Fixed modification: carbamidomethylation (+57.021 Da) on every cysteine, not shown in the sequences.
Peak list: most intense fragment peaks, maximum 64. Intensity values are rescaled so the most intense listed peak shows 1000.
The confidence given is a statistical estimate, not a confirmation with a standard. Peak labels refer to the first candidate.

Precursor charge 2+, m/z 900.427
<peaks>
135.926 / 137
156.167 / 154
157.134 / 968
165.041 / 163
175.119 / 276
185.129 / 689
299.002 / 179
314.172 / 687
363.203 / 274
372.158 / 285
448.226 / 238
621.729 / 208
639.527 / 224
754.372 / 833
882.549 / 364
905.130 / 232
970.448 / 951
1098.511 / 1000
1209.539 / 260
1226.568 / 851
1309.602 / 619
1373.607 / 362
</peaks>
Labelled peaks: [(175.12, "y_1 +R"), (363.20, "y_3 +TS"), (754.37, "y_6 +LYD"), (970.45, "y_8 +SE"), (1098.51, "y_9 +Q"), (1226.57, "y_10 +Q"), (1373.61, "y_11 +M(+15.99)"), (185.13, "b_2 +AI"), (314.17, "b_3 +E"), (1209.54, "y_10-NH3"), (1309.60, "y_11-CH4SO"), (157.13, "a_2")]
Ranking:
1) AIEIM(+15.99)QQSELYDTSR (confidence 99%)
Elemental formula: C75H122N20O29S
Theoretical neutral mass: 1798.8407 Da
Share of listed intensity explained: 78%
Taxon: Trichoplusia ni
Neutral mass: 1798.839 Da
Order taken from the database: A1-I2, S8-E9, L10-D12, T13-S14

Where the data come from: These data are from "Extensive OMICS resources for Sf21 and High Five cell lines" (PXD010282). The study covers Spodoptera frugiperda and Trichoplusia ni. Sample details: strain: High Five; material: cells; extract: tryptic peptides, high pH reversed-phase prefractionated; method: MaxQuant Andromeda peak list, HCD FTMS. Peptides were generated by digestion with trypsin. Charge deconvolution was applied to those fragments whose charge was readable.